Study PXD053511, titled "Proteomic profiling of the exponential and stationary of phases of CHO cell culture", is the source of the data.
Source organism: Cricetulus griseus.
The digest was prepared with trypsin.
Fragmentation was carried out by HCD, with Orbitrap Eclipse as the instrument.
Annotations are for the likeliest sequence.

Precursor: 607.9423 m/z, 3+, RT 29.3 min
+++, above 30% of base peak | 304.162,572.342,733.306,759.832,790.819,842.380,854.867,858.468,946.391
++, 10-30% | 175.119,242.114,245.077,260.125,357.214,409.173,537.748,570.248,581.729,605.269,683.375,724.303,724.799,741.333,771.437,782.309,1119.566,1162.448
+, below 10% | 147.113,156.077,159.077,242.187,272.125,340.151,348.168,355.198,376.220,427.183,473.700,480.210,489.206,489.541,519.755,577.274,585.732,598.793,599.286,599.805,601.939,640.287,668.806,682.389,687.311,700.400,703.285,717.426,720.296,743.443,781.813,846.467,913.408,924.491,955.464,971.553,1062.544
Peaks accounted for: no assignments
Peptide call: unassigned